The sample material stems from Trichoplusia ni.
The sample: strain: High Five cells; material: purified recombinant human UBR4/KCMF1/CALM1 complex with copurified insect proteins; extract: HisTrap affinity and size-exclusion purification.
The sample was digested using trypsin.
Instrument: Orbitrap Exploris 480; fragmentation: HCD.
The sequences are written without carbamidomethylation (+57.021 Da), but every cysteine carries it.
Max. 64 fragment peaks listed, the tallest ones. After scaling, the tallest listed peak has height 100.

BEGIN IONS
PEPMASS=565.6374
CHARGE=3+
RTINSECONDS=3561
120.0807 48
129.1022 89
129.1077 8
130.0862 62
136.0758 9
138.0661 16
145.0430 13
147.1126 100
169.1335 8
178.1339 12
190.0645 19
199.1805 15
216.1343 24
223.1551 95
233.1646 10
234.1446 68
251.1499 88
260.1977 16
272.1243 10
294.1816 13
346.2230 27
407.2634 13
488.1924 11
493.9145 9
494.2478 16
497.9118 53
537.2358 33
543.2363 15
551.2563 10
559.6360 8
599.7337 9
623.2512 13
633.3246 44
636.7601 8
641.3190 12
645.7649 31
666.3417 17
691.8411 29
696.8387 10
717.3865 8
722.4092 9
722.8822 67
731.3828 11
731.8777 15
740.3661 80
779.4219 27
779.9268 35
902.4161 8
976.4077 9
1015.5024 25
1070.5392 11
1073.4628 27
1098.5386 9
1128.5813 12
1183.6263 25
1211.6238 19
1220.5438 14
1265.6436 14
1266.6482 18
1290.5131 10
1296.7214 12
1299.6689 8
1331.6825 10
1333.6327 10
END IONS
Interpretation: HLIYYRFNTGPVSK
How sure: 90%
Mods: none | Elemental formula: C80H119N21O20 | Precursor error: -2.2 ppm | Share of listed intensity explained: 55% | Bond coverage: 6 of 13 | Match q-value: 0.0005
Matched peaks: 147.1126 is y_1, 234.1446 is y_2, 1331.6825 is y_11, 666.3417 is y_11++, 722.8822 is y_12++, 779.4219 is y_13++, 251.1499 is b_2, 1265.6436 is b_10, 633.3246 is b_10++, 731.3828 is b_12++, 129.1022 is y_1-H2O, 130.0862 is y_1-NH3, 216.1343 is y_2-H2O, 346.2230 is b_3-H2O, 223.1551 is a_2, 559.6360 is parent-H2O+++, 120.0807 is immonium F, 136.0758 is immonium Y, 731.8777 is b_12++ isotope, 779.9268 is y_13++ isotope, 1266.6482 is b_10 isotope